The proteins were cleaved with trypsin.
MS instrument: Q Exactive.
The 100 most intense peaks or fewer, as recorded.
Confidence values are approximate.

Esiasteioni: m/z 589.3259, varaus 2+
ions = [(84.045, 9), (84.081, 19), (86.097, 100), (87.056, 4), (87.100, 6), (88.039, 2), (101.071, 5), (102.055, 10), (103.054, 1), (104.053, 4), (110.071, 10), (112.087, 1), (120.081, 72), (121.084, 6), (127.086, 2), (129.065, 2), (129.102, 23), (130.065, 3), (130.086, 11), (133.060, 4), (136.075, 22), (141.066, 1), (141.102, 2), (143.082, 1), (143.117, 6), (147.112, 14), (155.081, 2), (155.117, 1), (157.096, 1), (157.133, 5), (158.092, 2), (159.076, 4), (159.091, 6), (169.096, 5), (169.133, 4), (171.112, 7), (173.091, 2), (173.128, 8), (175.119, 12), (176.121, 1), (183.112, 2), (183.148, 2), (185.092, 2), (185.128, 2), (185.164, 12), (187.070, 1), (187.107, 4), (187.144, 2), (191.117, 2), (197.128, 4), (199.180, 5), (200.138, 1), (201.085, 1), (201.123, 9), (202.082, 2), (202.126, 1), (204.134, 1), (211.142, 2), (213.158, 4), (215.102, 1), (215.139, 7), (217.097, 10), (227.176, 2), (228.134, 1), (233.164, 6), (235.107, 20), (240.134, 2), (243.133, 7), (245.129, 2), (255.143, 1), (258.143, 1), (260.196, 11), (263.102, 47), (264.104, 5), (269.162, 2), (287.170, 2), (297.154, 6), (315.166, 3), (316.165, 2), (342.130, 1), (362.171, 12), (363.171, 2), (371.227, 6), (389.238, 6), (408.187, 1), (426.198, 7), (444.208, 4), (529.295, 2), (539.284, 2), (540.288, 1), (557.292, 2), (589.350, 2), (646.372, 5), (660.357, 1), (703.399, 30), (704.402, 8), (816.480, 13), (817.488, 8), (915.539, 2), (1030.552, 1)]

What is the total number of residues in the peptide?
The peptide has 11 residues.

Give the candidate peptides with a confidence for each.
1) FDVLGGSIELK (99%)

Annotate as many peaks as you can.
{"84.05": "E-H2O immonium", "84.08": "K-NH3 immonium", "86.10": "L/I immonium", "87.10": "L/I immonium isotope", "88.04": "D immonium", "102.06": "E immonium", "120.08": "F immonium", "121.08": "F immonium isotope", "129.10": "y1-H2O", "130.09": "y1-NH3", "143.12": "internal LG-CO", "147.11": "y1", "171.11": "internal LG", "173.13": "internal SI-CO", "183.11": "internal SI-H2O", "185.16": "internal VL-CO", "187.11": "internal DV-CO", "201.12": "internal SI", "202.08": "internal GGS", "202.13": "internal SI isotope", "213.16": "internal VL", "215.10": "internal DV", "215.14": "internal IE-CO", "228.13": "internal LGG", "235.11": "a2", "240.13": "internal GSI-H2O", "243.13": "internal IE", "258.14": "internal GSI", "260.20": "y2", "263.10": "b2", "264.10": "b2 isotope", "315.17": "internal LGGS", "362.17": "b3", "363.17": "b3 isotope", "371.23": "y3-H2O", "389.24": "y3", "646.37": "y6", "703.40": "y7", "704.40": "y7 isotope", "816.48": "y8", "817.49": "y8 isotope", "915.54": "y9"}

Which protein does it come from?
Uncharacterized protein (PANT1444_LOCUS10839, A0A7S0EMT2), residues 270 to 280.

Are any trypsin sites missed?
The peptide contains none.

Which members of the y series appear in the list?
y1, y2, y3, y6, y7, y8 and y9.